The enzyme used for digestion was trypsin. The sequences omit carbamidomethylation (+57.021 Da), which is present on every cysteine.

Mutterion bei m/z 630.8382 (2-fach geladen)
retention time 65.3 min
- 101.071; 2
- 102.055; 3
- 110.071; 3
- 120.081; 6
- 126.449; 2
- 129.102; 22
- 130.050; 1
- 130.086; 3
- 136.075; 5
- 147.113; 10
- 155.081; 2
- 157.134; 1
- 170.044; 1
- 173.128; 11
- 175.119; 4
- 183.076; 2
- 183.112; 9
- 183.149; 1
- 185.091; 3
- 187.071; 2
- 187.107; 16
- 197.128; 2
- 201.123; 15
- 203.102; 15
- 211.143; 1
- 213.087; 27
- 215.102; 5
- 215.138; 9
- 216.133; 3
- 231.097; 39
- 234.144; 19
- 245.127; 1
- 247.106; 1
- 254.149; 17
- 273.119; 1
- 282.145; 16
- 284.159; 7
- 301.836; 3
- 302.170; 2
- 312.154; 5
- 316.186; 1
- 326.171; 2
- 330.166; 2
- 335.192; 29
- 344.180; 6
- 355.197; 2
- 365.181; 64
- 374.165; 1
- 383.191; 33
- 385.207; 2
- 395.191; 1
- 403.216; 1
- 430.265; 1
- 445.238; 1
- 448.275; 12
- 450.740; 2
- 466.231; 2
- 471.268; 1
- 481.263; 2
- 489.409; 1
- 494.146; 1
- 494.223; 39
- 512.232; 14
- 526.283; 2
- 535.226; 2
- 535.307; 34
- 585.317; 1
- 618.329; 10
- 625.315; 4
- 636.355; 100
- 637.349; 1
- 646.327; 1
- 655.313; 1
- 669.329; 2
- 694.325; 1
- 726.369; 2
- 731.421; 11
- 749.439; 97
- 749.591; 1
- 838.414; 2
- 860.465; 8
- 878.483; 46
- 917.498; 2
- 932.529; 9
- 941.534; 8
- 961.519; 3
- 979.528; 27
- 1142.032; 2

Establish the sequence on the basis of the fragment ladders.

Precursor m/z = 630.8382, charge = 2+, neutral mass = 1259.662 Da.

y-ion ladder, read starting at the C-terminus, from H2O plus a proton (19.018):
y1 147.113: +128.095 = K
y2 234.144: +87.031 = S
y3 335.192: +101.048 = T
y4 448.275: +113.083 = L/I
y5 535.307: +87.032 = S
y6 636.355: +101.048 = T
y7 749.439: +113.084 = L/I
y8 878.483: +129.044 = E
y9 979.528: +101.045 = T
From the last y ion to the whole peptide (MH+): 281.14 = a stretch of undetermined residues

Start at 1.007 (a proton) and follow the b series from the N-terminus:
b? 183.076: +182.069 = a stretch of undetermined residues
b? 282.145: +99.069 = V
b? 383.191: +101.046 = T
b? 512.232: +129.041 = E
b? 625.315: +113.083 = L/I
b? 726.369: +101.054 = T

Sequence with mass gaps: [gap 182.069]VTELTSLTSK. Mass does not tell L from I, so L stands for either.

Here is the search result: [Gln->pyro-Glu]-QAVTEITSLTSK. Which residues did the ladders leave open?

182.069 Da is [Gln->pyro-Glu]-QA, whose residues add up to 182.069.
Peptide mass: 1259.661 Da (calculated).

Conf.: 99%
Annotated peaks:
147.11  y(1)
234.14  y(2)
335.19  y(3)
448.28  y(4)
535.31  y(5)
636.36  y(6)
749.44  y(7)
878.48  y(8)
979.53  y(9)
183.08  b(2)
282.15  b(3)
383.19  b(4)
512.23  b(5)
625.32  b(6)
726.37  b(7)
129.10  y(1)-H2O
130.09  y(1)-NH3
216.13  y(2)-H2O
430.27  y(4)-H2O
731.42  y(7)-H2O
860.47  y(8)-H2O
961.52  y(9)-H2O
481.26  y(9)-H2O++
365.18  b(4)-H2O
494.22  b(5)-H2O
155.08  a(2)
254.15  a(3)
355.20  a(4)
173.13  VT-CO internal
183.11  VT-H2O internal
197.13  IT-H2O internal
201.12  VT internal
203.10  TE-CO internal
213.09  TE-H2O internal
215.14  IT internal
231.10  TE internal
284.16  ITS-H2O internal
302.17  ITS internal
312.15  VTE-H2O internal
326.17  TEI-H2O internal
330.17  VTE internal
344.18  TEI internal
403.22  TSLT internal
101.07  immonium Q
102.06  immonium E